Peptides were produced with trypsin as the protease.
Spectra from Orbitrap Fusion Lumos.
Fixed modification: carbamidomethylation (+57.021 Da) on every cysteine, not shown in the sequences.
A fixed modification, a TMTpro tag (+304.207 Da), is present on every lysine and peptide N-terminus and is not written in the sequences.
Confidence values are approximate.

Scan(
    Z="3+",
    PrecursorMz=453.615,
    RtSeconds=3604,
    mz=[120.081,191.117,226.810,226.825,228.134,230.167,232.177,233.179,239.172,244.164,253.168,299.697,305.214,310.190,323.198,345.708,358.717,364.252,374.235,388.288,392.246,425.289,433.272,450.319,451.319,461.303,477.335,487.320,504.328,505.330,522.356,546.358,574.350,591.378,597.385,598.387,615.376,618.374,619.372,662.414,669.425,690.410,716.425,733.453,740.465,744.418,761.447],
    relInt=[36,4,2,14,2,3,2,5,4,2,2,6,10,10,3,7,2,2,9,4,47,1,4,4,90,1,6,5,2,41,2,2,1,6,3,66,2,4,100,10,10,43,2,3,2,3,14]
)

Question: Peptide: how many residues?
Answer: It contains 7 residues.

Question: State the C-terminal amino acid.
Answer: Lysine, symbol K.

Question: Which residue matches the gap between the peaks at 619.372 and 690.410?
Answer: The step is 71.038; alanine (A) has residue mass 71.037 and matches it.

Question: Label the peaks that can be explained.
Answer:
m/z 619.372: b3
m/z 451.319: y1
m/z 598.387: y2
m/z 392.246: b1
m/z 690.410: b4
m/z 505.330: b2
m/z 120.081: F immonium
m/z 761.447: b5
m/z 669.425: y3
m/z 305.214: intact tag
m/z 662.414: a4
m/z 591.378: a3
m/z 299.697: y2++
m/z 477.335: a2
m/z 487.320: b2-H2O
m/z 323.198: y6+++
m/z 733.453: a5
m/z 744.418: b5-NH3
m/z 364.252: a1
m/z 740.465: y4
m/z 228.134: internal-IN

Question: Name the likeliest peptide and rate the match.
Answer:
1. SINAAFK: near certain, 99%